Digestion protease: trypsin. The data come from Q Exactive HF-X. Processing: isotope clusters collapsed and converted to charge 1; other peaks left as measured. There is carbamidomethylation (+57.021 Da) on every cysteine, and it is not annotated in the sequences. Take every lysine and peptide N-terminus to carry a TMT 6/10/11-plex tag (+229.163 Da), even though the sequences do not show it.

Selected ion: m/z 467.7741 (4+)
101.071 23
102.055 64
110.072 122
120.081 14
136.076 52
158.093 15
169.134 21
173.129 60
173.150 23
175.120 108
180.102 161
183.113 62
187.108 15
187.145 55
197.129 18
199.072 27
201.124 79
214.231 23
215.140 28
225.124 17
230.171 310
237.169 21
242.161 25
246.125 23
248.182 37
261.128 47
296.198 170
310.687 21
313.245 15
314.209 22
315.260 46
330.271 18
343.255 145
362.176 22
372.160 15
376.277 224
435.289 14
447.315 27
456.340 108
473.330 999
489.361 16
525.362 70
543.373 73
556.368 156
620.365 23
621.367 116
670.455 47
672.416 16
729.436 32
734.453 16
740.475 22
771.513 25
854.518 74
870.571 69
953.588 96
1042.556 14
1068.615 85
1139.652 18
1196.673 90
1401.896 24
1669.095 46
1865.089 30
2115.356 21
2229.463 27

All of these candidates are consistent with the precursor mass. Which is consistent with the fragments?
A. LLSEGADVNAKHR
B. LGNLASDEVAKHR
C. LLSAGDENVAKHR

Candidate A: LLSEGADVNAKHR.

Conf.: high
Assignments: 230.17 [intact tag]; 343.26 [b1]; 110.07 [immonium H]; 175.12 [y1]; 456.34 [b2]; 953.59 [y6]; 1196.67 [y9]; 1068.62 [y7]; 854.52 [y5]; 543.37 [b3]; 525.36 [b3-H2O]; 102.06 [immonium E]; 315.26 [a1]; 729.44 [b5]; 740.48 [y4]; 1139.65 [y8]; 672.42 [b4]; 158.09 [y1-NH3]